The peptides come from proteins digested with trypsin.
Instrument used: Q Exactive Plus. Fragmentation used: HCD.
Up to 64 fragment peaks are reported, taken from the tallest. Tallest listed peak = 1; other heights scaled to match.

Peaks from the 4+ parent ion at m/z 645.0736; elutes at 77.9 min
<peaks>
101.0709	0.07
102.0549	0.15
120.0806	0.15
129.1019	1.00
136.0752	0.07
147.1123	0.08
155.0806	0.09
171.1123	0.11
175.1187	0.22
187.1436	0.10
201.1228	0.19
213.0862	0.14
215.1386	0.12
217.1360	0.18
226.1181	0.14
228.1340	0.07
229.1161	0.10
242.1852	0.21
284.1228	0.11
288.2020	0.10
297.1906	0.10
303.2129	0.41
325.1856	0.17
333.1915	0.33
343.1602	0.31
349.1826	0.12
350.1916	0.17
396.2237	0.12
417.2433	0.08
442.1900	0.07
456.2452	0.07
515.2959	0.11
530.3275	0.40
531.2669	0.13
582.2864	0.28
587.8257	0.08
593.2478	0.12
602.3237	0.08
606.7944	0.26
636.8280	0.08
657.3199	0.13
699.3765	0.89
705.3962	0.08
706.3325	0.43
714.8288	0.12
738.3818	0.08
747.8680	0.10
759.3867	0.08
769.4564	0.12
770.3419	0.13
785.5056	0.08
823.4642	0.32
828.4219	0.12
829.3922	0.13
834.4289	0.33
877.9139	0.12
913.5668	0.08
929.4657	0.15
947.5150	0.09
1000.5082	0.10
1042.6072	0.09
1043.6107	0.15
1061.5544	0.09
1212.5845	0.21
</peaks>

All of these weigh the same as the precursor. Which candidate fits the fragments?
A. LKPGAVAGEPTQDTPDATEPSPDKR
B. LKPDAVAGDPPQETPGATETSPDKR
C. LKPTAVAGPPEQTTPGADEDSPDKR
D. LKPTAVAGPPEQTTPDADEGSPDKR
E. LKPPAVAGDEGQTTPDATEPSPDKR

A = LKPGAVAGEPTQDTPDATEPSPDKR. The number of matched b and y ions is 17 for A, 7 for B, 5 for C, 5 for D and 13 for E.

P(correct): 0.99
Fragment annotation: 101.0709 -> Q immonium; 102.0549 -> E immonium; 175.1187 -> y1; 226.1181 -> int. PGA; 228.1340 -> int. GAV; 242.1852 -> b2; 284.1228 -> int. GEP; 303.2129 -> y2; 325.1856 -> int. PGAV; 350.1916 -> y6^2; 396.2237 -> int. PGAVA; 442.1900 -> int. PTQD; 515.2959 -> y4; 602.3237 -> y5; 606.7944 -> y11^2; 657.3199 -> y12^2; 699.3765 -> y6; 714.8288 -> y13^2; 770.3419 -> y14-NH3^2; 823.4642 -> b9; 828.4219 -> y7; 829.3922 -> y15^2; 877.9139 -> y16^2; 929.4657 -> y8; 1000.5082 -> y9; 1212.5845 -> y11